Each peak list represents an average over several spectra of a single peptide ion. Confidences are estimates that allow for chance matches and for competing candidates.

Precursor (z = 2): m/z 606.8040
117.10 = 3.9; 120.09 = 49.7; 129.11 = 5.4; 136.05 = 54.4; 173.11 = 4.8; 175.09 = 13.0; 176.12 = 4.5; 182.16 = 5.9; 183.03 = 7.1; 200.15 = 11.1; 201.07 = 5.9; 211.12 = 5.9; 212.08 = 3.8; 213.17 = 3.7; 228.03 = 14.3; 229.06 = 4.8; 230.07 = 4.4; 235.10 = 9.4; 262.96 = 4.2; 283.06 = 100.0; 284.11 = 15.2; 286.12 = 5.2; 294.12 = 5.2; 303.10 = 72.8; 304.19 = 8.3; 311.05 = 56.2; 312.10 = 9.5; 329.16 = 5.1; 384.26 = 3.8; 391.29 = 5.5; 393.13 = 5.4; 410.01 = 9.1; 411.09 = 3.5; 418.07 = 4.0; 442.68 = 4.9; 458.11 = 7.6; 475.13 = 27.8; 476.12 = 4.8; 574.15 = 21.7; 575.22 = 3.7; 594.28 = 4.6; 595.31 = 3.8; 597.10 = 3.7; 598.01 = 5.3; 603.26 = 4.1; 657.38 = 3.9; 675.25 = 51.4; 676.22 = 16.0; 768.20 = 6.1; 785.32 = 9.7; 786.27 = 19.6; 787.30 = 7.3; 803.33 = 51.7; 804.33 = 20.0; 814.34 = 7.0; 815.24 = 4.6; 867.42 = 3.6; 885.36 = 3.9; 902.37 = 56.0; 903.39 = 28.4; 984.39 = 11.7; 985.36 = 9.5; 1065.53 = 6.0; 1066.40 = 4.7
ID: FYVQTVGDQR (0.99)
Modified residues: none
Molecular formula: C54H81N15O17
Monoisotopic mass: 1211.5935 Da
Intensity explained: 70%
Order taken from the database: none
Fragment annotation: imm Y (136.05), y1 (175.09), a2 (283.06), y2-NH3 (286.12), y2 (303.10), b2 (311.05), b3 (410.01), b3 M+1 (411.09), y3 (418.07), y4-NH3 (458.11), y4 (475.13), y4 M+1 (476.12), y5 (574.15), y5 M+1 (575.22), y6 (675.25), y6 M+1 (676.22), y7-H2O (785.32), y7-NH3 (786.27), y7-NH3 M+1 (787.30), y7 (803.33), y7 M+1 (804.33), y8-NH3 (885.36), y8 (902.37), y8 M+1 (903.39), y9 (1065.53), y9 M+1 (1066.40)

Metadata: This one is from Zea mays. The peptide ions were fragmented by HCD. Fragments were measured at unit resolution, so match them within 0.5 m/z.